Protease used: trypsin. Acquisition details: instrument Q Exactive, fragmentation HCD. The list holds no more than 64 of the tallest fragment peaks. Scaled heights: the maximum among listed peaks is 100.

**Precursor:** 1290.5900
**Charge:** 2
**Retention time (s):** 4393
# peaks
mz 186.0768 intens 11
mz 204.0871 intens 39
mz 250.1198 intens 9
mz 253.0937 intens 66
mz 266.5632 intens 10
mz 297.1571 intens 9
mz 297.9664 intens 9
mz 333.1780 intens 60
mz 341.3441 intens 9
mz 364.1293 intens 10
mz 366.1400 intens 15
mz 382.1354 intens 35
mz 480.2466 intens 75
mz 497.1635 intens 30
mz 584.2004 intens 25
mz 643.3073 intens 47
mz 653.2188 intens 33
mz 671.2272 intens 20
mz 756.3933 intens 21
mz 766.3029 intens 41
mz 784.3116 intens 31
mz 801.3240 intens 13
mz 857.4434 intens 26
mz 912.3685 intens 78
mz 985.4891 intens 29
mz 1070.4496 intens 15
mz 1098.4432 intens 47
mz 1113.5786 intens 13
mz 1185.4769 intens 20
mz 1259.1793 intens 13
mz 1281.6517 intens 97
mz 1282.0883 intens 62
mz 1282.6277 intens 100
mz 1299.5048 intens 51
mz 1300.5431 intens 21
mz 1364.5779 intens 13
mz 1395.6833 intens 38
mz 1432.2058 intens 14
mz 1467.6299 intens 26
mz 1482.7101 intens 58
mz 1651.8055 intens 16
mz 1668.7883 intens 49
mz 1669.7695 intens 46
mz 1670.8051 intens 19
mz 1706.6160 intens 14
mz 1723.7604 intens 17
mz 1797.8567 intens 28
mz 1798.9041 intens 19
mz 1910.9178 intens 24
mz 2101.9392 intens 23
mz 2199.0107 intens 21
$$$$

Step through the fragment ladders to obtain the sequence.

The neutral mass calculated from the precursor m/z 1290.5900 and charge 2+ is 2579.165 Da.

y series, read from the C-terminus, starting from water plus a proton (19.018):
y ion 333.1780: +314.1602 = a mass that would fit K + W
y ion 480.2466: +147.0686 = F
y ion 643.3073: +163.0607 = Y
y ion 756.3933: +113.0860 = L/I
y ion 857.4434: +101.0501 = T
y ion 985.4891: +128.0457 = Q
y ion 1281.6517: +296.1626 = a gap, left open
y ion 1395.6833: +114.0316 = N
y ion 1482.7101: +87.0268 = S
y ion 1668.7883: +186.0782 = W
y ion 2199.0107: +530.2224 = a gap, left open
From the last y ion to the whole peptide (MH+): 381.16 = a gap, left open

b-ion series, N-terminus onward, starting at 1.007 (a proton):
b2 253.0937: +252.0864 = a mass that would fit D + H
b3 382.1354: +129.0417 = E
b4 497.1635: +115.0281 = D
b5 584.2004: +87.0369 = S
b6 671.2272: +87.0268 = S
b7 784.3116: +113.0844 = L/I
b8 912.3685: +128.0569 = Q
b9 1098.4432: +186.0747 = W
b10 1185.4769: +87.0337 = S
b11 1299.5048: +114.0279 = N

Combined: [252.0864]EDSSLQWSN[296.1626]QTLYF[314.1602]. These steps give only the mass of each gap. Mass does not tell L from I, so L stands for either.

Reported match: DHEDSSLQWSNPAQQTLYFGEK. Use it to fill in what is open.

The gap of 252.0864 is DH, calculated 252.086.
The gap of 296.1626 is PAQ, calculated 296.148.
The gap of 314.1602 is GEK, calculated 314.159.
The peptide's calculated mass is 2579.156 Da.

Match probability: 99%
Explained peaks:
ion	m/z
y11	1281.6517
b8	912.3685
y4	480.2466
b2	253.0937
parent-NH3(2+)	1282.0883
y3	333.1780
y13	1482.7101
b11	1299.5048
y14	1668.7883
y5	643.3073
b9	1098.4432
b7-H2O	766.3029
y12	1395.6833
b3	382.1354
b6-H2O	653.2188
b7	784.3116
b4	497.1635
y8	985.4891
b13	1467.6299
y7	857.4434
b5	584.2004
y6	756.3933
y19	2199.0107
b6	671.2272
b10	1185.4769
b15	1723.7604
y14-NH3	1651.8055
a9	1070.4496
y9	1113.5786
b3-H2O	364.1293
int(PAQ)	297.1571